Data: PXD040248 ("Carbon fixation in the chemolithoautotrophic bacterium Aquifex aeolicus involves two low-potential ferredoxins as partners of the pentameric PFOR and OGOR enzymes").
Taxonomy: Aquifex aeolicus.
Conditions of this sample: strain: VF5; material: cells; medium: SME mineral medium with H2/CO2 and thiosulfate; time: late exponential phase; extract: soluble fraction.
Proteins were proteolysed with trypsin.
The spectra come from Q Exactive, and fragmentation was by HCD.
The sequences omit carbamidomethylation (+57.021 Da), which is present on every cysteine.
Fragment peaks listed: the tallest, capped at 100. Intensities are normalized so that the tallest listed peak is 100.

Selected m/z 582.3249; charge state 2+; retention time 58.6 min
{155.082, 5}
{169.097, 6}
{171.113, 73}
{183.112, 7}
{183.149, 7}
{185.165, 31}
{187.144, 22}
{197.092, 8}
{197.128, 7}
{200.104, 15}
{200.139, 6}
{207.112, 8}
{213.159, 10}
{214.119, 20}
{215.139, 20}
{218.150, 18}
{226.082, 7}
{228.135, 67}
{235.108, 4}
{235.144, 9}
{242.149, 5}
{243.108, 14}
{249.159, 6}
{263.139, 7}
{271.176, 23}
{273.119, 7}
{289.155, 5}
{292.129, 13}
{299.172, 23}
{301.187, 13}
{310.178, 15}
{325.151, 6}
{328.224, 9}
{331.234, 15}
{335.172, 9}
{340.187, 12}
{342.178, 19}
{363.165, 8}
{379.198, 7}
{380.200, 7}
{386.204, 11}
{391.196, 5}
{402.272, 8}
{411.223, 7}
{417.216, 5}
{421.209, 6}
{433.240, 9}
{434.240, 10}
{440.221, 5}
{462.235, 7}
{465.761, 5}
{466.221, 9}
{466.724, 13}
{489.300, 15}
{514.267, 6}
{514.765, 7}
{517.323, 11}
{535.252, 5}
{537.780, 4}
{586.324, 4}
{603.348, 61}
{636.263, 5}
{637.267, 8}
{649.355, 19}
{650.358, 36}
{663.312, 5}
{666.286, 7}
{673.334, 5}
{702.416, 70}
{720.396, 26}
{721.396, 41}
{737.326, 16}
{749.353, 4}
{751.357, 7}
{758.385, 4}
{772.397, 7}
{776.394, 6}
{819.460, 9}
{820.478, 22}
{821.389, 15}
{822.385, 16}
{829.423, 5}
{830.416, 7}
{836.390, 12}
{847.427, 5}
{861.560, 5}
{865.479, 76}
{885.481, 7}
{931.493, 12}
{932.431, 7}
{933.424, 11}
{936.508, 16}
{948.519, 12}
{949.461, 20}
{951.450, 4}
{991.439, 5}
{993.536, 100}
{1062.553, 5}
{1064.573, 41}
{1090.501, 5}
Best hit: VAGAYVNSALAK
How sure: near certain, 99%
Modified residues: none | Calculated mass: 1162.6346 Da | Share of listed intensity explained: 51% | Bond coverage: 10 of 11 | Protein: Probable branched-chain-amino-acid aminotransferase (ilvE, O67733) | Observed mass: 1162.635 Da
Matched peaks:
  218.150 y2
  331.234 y3
  402.272 y4
  489.300 y5
  603.348 y6
  702.416 y7
  865.479 y8
  433.240 y8++
  936.508 y9
  993.536 y10
  1064.573 y11
  171.113 b2
  228.135 b3
  299.172 b4
  462.235 b5
  586.324 y6-NH3
  200.139 a3
  271.176 a4
  434.240 a5
  200.104 int AGA
  207.112 int AY-CO
  214.119 int VN
  235.108 int AY
  235.144 int YV-CO
  263.139 int YV
  273.119 int NSA
  292.129 int GAY
  363.165 int AGAY
  386.204 int NSAL
  391.196 int GAYV